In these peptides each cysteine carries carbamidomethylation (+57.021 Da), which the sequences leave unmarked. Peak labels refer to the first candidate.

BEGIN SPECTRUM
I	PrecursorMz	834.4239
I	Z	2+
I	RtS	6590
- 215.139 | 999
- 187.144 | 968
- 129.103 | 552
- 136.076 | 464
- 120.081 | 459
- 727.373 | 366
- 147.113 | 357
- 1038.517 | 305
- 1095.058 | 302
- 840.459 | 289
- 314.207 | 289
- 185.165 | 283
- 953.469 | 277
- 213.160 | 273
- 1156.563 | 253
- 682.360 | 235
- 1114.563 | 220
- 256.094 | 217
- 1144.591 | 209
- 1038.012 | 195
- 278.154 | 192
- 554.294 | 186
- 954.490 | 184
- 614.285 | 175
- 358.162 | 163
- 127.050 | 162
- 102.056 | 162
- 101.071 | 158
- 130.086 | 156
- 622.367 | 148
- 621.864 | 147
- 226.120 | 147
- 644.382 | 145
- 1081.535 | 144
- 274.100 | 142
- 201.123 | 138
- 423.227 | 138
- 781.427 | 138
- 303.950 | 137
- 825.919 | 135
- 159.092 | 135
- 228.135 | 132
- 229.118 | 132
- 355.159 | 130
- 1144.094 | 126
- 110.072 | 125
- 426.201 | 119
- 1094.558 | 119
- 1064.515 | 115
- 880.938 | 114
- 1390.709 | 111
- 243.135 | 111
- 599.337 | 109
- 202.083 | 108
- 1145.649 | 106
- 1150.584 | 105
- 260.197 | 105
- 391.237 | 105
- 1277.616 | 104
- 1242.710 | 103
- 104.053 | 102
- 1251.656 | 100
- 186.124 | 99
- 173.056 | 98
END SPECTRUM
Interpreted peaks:
147.113  y1
278.154  y2
391.237  y3
727.373  y13^2
1277.616  b12
1390.709  b13
129.103  y1-18
130.086  y1-17
825.919  p-17^2
101.071  immonium Q
104.053  immonium M
Peptide matches:
* VDLNLNGPNPDQLMK (60%)
* M(+15.99)QGNQRGRYGLLMK (5%)
* anything else (35%)
Another sequence also explains some of the peaks.
Neutral mass: 1666.833 Da

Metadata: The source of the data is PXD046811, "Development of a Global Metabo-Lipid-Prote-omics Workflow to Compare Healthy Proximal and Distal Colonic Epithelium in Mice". Derived from Mus musculus. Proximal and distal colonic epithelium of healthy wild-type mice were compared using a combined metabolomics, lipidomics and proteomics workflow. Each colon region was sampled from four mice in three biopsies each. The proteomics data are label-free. Experimental condition: genotype: wild type; health: healthy. Proteins were digested with trypsin. Fragment spectra were generated by HCD and measured on Q Exactive HF-X.